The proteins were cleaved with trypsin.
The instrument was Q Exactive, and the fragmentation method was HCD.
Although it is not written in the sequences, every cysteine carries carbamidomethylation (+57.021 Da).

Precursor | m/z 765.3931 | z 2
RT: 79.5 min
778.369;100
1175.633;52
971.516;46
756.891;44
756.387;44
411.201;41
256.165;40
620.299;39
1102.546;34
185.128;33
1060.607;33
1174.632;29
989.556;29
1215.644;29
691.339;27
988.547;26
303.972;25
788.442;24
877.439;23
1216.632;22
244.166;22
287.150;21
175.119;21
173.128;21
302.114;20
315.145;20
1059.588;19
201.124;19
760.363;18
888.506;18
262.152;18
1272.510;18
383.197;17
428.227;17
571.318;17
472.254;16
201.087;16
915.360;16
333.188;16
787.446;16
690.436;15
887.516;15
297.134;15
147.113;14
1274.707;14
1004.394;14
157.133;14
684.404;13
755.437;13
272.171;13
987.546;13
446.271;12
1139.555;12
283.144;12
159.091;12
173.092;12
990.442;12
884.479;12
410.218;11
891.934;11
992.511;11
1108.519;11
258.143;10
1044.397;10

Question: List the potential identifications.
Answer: {"QWLMSEALVNNPK": "99%"}

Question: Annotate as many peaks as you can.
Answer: 147.113 is y1, 244.166 is y2, 472.254 is y4, 571.318 is y5, 684.404 is y6, 755.437 is y7, 884.479 is y8, 971.516 is y9, 1102.546 is y10, 1215.644 is y11, 315.145 is b2, 428.227 is b3, 297.134 is b2-H2O, 410.218 is b3-H2O, 411.201 is b3-NH3, 287.150 is a2, 756.387 is p-H2O++, 756.891 is p-NH3++, 159.091 is immonium W
Likely also present: LAAVDATVNQVLASR (2+, m/z 764.43): 175.119 is y1, 185.128 is b2, 256.165 is b3, 262.152 is y2, 333.188 is y3, 446.271 is y4, 787.446 is y7